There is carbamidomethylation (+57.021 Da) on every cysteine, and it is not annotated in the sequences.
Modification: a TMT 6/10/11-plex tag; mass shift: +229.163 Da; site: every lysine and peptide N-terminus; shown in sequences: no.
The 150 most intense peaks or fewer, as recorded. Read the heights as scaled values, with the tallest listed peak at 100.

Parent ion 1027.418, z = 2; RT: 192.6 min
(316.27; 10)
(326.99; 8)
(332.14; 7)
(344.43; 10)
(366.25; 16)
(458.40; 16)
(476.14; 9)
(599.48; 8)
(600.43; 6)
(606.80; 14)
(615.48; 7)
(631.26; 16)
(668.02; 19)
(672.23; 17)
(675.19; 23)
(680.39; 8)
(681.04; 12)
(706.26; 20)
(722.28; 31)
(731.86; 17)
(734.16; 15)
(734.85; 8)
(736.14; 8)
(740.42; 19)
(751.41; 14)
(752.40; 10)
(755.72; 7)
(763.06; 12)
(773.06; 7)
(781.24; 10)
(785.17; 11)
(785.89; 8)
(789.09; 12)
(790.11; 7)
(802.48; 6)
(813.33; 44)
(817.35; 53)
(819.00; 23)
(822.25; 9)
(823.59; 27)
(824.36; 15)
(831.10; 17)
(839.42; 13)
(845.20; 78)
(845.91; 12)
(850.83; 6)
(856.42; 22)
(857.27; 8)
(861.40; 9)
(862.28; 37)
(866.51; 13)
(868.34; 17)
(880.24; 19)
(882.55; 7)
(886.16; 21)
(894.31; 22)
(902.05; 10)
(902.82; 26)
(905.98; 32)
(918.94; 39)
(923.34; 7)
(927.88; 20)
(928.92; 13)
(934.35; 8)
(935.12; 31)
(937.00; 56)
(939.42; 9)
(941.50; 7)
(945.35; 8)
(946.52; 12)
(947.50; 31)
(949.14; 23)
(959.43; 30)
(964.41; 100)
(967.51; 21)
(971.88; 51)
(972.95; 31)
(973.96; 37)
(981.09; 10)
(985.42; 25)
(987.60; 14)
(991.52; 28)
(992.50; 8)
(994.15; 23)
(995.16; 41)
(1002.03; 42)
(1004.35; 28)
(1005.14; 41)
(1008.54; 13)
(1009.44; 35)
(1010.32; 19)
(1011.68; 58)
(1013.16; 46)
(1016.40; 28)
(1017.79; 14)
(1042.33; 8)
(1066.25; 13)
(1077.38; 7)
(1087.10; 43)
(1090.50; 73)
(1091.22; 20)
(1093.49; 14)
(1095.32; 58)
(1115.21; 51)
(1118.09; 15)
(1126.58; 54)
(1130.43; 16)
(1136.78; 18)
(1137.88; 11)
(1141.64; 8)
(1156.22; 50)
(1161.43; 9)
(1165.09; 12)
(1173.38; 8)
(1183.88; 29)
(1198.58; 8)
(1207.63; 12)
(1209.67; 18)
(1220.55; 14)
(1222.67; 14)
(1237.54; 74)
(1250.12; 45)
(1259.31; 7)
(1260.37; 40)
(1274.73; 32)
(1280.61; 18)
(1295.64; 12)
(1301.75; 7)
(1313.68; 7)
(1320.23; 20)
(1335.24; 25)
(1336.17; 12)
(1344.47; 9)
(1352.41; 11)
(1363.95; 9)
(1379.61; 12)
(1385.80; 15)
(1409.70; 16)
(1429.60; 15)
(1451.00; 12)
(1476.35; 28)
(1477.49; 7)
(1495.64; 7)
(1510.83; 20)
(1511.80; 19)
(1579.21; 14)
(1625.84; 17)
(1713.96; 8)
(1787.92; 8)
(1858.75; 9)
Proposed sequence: NSEDGLNMFDGTDSCY (prob. 99%)
Chemical formula: C81[13C]4H125N20[15N]O34S2
Theoretical neutral mass: 2052.8244 Da
Explained intensity: 20%
Species: Rattus norvegicus
Precursor neutral mass: 2052.821 Da
Stretches of unproven order: N1-D4, G5-L6, S14-Y16
Assignments: y7 = 817.35, y8 = 964.41, y9 = 1095.32, y12 = 1379.61, b4 = 675.19, b6 = 845.20, b7 = 959.43, b8 = 1090.50, b9 = 1237.54, b10 = 1352.41, b11 = 1409.70, b12 = 1510.83, b13 = 1625.84, y9-H2O = 1077.38, b7-H2O = 941.50, b9-NH3 = 1220.55, a1 = 316.27, b12 iso1 = 1511.80

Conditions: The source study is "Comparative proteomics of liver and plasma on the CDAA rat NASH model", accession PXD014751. Sample origin: Rattus norvegicus. Cleavage enzyme: trypsin. Which instrument and fragmentation? Orbitrap Fusion Lumos and CID. Fragment m/z values are accurate only to about 0.5.